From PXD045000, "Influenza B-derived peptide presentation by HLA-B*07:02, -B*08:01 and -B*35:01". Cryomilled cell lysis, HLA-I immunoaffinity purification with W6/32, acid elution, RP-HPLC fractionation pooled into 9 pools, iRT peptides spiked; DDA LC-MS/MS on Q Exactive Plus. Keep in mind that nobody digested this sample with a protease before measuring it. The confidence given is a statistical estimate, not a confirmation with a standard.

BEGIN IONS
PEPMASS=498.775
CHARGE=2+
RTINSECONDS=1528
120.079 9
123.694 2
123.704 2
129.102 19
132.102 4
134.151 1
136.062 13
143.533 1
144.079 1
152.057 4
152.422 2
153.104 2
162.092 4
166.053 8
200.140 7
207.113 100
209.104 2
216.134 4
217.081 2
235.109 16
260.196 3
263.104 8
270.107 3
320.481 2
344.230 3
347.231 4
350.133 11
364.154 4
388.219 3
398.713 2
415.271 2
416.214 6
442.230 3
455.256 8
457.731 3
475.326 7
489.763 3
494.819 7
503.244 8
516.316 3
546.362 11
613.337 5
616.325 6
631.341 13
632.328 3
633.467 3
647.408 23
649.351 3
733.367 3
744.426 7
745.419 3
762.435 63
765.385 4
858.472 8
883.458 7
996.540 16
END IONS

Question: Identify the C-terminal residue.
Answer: Leucine or isoleucine [L/I].

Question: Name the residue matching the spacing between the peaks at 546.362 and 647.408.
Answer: Delta = 101.046; match: threonine (T) (residue mass 101.048).

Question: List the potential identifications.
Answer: {"SFDTAKSKL": "near certain, 99%"}

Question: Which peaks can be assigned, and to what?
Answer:
120.08 imm F
132.10 y1
200.14 int AK
207.11 a2
216.13 int KS
217.08 int DT
235.11 b2
260.20 y2
263.10 int FD
344.23 int KSK
347.23 y3
350.13 b3
388.22 int TAKS
416.21 int DTAK
455.26 y8(2+)
475.33 y4
489.76 p-18(2+)
546.36 y5
647.41 y6
744.43 y7-18
745.42 y7-17
762.44 y7
996.54 p